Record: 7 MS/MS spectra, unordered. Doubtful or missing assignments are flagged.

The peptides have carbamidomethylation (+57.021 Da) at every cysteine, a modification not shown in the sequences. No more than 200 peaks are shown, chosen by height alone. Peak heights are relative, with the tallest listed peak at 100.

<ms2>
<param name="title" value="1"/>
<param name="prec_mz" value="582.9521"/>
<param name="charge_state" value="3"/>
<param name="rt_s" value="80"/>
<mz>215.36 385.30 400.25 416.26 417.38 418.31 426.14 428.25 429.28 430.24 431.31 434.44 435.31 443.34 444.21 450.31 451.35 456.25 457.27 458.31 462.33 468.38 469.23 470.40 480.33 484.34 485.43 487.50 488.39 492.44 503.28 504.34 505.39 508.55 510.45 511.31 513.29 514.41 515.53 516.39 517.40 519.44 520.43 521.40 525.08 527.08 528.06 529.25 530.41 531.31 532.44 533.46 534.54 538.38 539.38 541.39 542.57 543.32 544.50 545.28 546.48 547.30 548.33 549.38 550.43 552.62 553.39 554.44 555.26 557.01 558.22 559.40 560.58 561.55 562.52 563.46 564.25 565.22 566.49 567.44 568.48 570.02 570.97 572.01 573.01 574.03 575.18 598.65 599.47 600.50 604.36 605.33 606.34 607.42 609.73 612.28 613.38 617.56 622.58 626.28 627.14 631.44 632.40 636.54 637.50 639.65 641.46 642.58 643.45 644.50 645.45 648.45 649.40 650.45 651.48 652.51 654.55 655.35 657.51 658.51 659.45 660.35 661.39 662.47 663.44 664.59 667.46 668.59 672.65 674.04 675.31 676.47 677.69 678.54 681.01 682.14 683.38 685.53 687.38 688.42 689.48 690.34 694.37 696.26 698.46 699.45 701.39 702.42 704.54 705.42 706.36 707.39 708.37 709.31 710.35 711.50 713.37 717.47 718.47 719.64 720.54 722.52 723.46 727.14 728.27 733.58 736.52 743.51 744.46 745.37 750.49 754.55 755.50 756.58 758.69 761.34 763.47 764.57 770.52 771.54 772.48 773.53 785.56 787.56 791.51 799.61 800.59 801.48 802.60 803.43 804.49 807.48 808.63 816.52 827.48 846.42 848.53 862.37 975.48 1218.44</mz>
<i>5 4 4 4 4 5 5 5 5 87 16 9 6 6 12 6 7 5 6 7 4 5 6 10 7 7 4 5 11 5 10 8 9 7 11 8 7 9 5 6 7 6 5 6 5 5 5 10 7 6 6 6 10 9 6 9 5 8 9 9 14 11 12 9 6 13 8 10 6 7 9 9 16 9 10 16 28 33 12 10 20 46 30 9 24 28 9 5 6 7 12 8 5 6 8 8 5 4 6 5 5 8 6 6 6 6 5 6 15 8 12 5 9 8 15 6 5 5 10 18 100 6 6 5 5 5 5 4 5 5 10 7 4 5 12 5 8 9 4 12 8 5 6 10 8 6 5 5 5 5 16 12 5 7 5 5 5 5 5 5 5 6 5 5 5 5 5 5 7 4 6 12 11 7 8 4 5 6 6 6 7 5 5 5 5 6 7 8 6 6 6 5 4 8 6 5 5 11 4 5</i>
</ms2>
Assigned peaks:
b13++	659.45
y4	430.24
y4 isotope	431.31
b7	706.36
y12++	651.48
y6	643.45
b7-H2O	688.42
b10++	488.39
b9	862.37
y5	529.25
y6 isotope	644.50
y7	772.48
b8	763.47
y7 isotope	773.53
b10	975.48
Call: AGLGM[+15.9949]MEGVLENVPSAR (80%); AGLGMM[+15.9949]EGVLENVPSAR (10%)
The peaks do not settle the modification site.

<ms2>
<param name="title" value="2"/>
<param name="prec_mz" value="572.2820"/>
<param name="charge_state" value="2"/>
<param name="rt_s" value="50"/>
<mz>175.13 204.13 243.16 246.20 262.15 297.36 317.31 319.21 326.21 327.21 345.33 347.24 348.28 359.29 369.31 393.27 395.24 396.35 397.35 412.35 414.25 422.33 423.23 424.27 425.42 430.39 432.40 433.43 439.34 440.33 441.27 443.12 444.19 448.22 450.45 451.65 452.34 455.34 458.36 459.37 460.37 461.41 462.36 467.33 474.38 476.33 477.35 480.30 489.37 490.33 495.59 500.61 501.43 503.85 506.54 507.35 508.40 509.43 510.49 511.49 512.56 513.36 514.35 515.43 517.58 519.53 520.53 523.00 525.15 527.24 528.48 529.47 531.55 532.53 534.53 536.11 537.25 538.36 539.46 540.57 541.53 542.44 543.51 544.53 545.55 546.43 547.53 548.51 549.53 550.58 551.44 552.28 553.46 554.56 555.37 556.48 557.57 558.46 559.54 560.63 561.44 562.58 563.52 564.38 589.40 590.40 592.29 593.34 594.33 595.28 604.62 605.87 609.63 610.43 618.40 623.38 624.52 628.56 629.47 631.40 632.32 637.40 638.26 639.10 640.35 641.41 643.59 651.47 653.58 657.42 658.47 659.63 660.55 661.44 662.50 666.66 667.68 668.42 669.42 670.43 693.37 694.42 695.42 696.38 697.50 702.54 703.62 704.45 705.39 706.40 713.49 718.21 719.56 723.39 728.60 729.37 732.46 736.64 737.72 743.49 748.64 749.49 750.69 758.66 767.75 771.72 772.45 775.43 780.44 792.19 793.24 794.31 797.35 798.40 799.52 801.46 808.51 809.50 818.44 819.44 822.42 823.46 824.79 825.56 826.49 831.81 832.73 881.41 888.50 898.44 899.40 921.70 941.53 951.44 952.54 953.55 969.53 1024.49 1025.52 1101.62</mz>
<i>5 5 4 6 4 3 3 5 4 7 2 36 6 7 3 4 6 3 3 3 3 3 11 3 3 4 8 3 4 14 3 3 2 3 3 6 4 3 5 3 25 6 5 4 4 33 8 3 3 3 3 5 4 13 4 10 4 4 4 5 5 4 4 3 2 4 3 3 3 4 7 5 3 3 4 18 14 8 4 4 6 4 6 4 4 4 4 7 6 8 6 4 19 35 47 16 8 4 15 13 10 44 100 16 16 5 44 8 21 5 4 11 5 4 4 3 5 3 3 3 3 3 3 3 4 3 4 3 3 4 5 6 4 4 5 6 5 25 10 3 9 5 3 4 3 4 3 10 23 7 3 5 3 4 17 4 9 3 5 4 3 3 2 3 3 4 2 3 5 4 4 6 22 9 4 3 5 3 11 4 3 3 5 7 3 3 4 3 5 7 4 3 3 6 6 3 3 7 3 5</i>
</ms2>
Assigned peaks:
prec-H2O++	563.52
b5	555.37
y3	347.24
y4	476.33
y8++	460.37
b6	668.42
b7	797.35
b5 isotope	556.48
y5	589.40
b4	440.33
b4-NH3	423.23
y7	818.44
b6 isotope	669.42
y6	704.45
b7 isotope	798.40
y4 isotope	477.35
y2	246.20
y5 isotope	590.40
b7-NH3	780.44
y7 isotope	819.44
b3	326.21
b4-NH3 isotope	424.27
b9	969.53
b4 isotope	441.27
Call: [-17.0265]-QLTNDLETAR (99%)
Chemical formula: C47H78N14O19

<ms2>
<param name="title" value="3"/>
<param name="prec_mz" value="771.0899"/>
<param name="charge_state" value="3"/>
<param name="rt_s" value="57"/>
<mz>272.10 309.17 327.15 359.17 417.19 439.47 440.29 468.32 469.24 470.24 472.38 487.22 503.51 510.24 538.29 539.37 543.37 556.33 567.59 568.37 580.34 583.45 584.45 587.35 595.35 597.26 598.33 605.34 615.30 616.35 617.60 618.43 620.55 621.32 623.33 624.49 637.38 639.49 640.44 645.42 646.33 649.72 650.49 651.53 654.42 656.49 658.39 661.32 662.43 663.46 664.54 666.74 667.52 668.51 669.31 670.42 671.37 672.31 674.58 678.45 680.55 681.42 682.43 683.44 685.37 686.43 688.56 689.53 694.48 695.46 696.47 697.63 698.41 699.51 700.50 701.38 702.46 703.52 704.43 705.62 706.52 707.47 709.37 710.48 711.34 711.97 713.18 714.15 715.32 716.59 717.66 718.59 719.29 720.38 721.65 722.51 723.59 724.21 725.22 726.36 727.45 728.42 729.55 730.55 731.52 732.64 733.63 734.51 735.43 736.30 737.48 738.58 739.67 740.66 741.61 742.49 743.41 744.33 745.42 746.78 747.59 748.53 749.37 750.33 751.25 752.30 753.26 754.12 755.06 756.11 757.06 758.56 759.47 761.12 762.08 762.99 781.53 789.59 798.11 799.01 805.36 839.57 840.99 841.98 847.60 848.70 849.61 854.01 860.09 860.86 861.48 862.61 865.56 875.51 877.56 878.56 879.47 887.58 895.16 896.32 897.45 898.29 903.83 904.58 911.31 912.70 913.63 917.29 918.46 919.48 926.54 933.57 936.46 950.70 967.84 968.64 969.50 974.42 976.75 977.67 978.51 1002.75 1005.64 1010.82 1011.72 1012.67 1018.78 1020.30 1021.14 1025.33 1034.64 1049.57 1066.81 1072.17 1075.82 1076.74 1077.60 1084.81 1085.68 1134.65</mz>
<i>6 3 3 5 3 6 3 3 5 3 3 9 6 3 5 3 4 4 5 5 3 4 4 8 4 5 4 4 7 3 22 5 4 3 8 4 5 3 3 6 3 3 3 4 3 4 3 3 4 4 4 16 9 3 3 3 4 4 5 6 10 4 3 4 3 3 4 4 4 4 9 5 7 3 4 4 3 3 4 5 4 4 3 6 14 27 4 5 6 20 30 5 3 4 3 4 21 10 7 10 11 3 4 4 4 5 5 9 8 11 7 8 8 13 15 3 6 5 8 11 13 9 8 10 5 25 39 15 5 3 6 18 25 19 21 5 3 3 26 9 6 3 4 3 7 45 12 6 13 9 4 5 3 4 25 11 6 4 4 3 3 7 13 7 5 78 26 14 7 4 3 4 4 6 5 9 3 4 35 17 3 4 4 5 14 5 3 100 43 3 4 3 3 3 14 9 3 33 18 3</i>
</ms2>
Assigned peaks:
y18++	1020.30
y16++	912.70
y15++	848.70
y19++	1084.81
y14++	798.11
y8	877.56
y11++	617.60
y13++	716.59
y20+++	747.59
y8 isotope	878.56
b3	272.10
y9	1005.64
y10	1134.65
Call: AAESEQTYVVVEKPVIQPVPK (90%)
Chemical formula: C105H171N25O33

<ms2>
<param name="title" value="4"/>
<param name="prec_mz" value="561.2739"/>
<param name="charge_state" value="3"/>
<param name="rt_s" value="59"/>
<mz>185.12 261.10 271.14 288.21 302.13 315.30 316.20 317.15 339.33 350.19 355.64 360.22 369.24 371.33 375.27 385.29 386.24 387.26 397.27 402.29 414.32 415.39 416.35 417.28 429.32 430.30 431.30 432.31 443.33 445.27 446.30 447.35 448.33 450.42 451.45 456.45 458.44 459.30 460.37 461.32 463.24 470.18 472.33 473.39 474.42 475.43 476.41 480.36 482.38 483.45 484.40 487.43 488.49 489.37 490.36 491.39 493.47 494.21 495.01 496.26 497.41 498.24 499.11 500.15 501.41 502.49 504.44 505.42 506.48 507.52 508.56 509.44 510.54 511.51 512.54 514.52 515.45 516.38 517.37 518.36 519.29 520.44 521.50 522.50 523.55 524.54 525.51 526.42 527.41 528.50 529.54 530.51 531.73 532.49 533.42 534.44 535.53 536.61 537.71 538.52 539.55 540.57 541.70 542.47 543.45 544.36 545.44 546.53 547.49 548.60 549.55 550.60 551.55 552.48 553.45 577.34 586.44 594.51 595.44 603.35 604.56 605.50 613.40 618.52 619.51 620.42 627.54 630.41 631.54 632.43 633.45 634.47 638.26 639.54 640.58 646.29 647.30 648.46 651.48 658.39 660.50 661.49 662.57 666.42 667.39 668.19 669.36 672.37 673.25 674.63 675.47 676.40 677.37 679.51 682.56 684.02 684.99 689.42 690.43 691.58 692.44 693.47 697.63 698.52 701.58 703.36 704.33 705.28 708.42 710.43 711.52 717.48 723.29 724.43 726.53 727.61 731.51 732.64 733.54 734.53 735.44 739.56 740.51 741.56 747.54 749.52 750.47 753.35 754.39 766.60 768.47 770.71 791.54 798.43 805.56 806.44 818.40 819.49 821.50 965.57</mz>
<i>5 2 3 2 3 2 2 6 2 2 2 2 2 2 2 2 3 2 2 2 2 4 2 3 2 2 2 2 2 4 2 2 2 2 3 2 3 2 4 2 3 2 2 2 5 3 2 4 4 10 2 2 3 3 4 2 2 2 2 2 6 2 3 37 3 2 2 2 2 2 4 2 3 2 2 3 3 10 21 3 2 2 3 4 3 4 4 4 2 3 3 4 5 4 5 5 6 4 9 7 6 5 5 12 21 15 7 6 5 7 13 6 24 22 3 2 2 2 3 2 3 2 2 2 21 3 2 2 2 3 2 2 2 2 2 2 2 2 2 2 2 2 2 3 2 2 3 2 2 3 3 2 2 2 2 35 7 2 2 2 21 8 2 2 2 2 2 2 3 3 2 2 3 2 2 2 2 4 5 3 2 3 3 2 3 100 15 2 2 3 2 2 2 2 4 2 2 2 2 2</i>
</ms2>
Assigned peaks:
y12++	749.52
y12+++	500.15
y11++	684.02
y10++	619.51
y9++ or y13+++	537.71
b2	185.12
b4	445.27
b6	723.29
b3	316.20
y5	630.41
b4 isotope	446.30
Call: ALMEYDESLRGELR (99%)
Chemical formula: C71H116N20O25S

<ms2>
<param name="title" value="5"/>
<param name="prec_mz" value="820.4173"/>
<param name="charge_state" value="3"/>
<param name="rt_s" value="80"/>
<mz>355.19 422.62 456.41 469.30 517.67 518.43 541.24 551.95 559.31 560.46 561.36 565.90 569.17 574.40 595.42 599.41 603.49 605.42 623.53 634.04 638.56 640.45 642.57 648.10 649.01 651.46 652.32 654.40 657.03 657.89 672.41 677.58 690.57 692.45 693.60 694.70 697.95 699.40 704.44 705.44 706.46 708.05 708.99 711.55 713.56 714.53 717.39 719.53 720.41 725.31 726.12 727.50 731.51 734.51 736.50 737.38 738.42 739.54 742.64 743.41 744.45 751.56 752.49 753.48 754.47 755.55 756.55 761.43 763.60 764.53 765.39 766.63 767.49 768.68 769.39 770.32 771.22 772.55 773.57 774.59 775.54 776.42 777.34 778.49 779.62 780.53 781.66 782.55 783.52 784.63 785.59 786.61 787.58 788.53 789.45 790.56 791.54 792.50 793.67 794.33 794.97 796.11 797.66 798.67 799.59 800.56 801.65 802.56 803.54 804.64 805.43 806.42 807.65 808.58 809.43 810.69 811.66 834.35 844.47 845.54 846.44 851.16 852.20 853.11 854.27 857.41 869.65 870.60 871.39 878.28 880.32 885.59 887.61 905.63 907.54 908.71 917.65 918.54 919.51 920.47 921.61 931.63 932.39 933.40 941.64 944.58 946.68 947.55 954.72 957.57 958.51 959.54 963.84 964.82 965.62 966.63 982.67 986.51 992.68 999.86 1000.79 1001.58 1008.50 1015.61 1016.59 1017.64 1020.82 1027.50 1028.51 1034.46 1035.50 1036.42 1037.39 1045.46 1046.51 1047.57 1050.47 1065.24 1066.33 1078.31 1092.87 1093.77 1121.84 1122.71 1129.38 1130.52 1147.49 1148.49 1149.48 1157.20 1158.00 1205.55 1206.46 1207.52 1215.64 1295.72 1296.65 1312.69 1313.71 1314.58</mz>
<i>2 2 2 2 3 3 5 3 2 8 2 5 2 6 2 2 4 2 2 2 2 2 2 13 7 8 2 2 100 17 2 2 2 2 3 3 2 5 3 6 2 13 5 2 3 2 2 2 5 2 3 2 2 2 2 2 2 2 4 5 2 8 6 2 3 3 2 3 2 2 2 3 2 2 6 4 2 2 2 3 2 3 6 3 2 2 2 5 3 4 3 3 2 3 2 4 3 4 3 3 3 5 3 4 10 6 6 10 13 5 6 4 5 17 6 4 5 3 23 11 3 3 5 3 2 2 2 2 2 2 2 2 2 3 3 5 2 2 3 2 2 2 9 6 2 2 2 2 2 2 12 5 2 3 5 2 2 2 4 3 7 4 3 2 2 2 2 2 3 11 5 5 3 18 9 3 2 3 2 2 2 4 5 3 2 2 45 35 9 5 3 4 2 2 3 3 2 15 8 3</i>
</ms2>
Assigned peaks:
y13++	657.03
b9	1147.49
b9 isotope	1148.49
y8	844.47
y10	1045.46
b14++	808.58
y13	1312.69
b12++	708.05
y9	958.51
b8	1034.46
y8 isotope	845.54
b14-H2O++	799.59
y10 isotope	1046.51
b13++	751.56
y13 isotope	1313.71
b6	805.43
y9 isotope	959.54
b8 isotope	1035.50
b7	919.51
y12	1215.64
y5	559.31
b7 isotope	920.47
Call: LDHYYLNDIPGLSNPTSEVLAK (99%)
Chemical formula: C111H171N27O36

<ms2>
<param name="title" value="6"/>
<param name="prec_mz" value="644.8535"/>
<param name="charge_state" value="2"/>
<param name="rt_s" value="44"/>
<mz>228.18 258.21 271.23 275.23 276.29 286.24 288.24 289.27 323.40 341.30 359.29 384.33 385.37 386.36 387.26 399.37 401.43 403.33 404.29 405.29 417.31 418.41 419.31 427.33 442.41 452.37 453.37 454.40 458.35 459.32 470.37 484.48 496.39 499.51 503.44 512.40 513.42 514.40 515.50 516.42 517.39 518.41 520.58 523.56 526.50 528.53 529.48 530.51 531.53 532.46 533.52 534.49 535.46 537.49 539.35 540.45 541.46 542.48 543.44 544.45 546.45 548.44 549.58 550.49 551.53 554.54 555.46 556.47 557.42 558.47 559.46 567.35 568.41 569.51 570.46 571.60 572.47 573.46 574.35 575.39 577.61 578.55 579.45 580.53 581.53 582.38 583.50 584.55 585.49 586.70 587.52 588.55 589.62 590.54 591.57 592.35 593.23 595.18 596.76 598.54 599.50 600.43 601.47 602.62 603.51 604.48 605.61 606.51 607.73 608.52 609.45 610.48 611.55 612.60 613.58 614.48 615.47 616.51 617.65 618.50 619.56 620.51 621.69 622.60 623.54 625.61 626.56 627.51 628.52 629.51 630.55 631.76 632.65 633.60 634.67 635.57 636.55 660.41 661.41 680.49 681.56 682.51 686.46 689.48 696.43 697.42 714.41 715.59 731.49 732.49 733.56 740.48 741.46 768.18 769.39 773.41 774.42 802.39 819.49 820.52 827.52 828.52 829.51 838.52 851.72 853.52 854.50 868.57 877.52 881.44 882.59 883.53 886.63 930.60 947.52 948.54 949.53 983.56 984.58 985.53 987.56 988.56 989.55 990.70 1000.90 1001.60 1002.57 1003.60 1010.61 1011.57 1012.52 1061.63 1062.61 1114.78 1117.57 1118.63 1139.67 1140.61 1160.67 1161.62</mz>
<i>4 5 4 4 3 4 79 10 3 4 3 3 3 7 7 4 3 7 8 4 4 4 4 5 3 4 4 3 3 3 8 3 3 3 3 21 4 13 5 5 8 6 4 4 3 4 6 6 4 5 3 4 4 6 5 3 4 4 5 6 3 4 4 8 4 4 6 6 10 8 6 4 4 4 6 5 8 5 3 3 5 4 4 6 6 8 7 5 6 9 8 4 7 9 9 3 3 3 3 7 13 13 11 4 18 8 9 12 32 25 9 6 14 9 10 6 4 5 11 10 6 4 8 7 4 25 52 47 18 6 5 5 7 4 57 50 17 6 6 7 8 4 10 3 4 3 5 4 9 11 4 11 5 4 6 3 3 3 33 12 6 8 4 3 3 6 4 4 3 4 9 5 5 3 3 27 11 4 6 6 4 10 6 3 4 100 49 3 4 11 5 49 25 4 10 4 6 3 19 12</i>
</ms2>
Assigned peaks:
b9	1001.60
y2	288.24
b9 isotope	1002.57
y9	1061.63
y7	819.49
y8	948.54
y9 isotope	1062.61
y10	1160.67
y5	603.51
y10 isotope	1161.62
y7 isotope	820.52
y6	732.49
y8 isotope	949.53
b5	557.42
b6	686.46
b4	470.37
y5 isotope	604.48
y3	403.33
b9-NH3	984.58
y4	516.42
y6-H2O	714.41
b5-H2O	539.35
b8	886.63
b3	341.30
b4-H2O	452.37
b9-H2O	983.56
y6 isotope	733.56
b8-H2O	868.57
a4	442.41
Call: KVIESESLDLR (99%)
Chemical formula: C55H97N15O20

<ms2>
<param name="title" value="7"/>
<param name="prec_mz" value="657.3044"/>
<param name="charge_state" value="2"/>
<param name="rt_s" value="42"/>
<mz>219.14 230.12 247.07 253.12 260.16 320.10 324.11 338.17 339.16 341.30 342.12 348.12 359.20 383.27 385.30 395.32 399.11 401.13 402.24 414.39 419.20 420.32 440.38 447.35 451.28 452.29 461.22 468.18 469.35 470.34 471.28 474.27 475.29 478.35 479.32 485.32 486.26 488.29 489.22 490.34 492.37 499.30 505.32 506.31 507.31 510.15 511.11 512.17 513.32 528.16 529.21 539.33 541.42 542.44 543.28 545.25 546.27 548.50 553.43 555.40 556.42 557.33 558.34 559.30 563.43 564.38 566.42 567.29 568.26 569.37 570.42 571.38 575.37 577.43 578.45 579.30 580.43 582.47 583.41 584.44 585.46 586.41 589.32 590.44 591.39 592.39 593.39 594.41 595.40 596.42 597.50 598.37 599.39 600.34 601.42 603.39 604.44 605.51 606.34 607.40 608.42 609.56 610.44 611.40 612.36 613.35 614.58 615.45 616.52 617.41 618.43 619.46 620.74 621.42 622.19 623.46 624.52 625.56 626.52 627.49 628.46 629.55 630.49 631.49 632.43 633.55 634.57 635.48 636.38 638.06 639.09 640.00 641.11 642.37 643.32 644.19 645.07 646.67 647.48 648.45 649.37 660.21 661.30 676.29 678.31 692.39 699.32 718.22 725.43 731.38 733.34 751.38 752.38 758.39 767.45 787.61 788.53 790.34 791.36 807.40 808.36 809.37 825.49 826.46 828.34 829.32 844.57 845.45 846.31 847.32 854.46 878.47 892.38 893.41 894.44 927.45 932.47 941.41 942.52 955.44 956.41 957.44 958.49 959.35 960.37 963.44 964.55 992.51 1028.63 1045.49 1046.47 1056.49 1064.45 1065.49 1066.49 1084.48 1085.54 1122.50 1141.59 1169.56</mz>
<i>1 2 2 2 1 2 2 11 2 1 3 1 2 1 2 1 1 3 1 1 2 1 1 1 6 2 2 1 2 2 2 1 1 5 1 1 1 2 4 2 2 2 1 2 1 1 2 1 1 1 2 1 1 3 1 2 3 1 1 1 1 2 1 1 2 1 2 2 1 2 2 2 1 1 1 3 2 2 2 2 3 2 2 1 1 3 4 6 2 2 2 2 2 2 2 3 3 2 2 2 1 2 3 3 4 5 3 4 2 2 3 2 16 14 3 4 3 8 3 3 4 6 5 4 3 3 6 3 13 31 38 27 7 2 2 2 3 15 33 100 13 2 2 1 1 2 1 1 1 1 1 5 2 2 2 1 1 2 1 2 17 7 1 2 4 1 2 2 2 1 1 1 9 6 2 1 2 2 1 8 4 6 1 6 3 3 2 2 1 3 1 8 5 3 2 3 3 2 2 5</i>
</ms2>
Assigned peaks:
prec-H2O++	648.45
y7	808.36
y5	636.38
y2	338.17
y8	955.44
y7 isotope	809.37
b9-NH3	959.35
y3	451.28
y6	751.38
b4-NH3	489.22
y8 isotope	956.41
b3-NH3	342.12
b5-NH3	546.27
y9	1084.48
y4	579.30
b9-NH3 isotope	960.37
y9 isotope	1085.54
y6 isotope	752.38
b4-H2O	488.29
b5-H2O	545.25
y3 isotope	452.29
b3	359.20
b4	506.31
y4 isotope	580.43
b4-NH3 isotope	490.34
Call: QTEFGDGQIYR (99%)
Chemical formula: C57H84N16O20

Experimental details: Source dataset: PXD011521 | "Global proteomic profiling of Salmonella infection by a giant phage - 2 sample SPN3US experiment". Protease used: trypsin. Acquired on LTQ Orbitrap Velos. Low-resolution MS/MS; allow 0.5 m/z on fragment masses.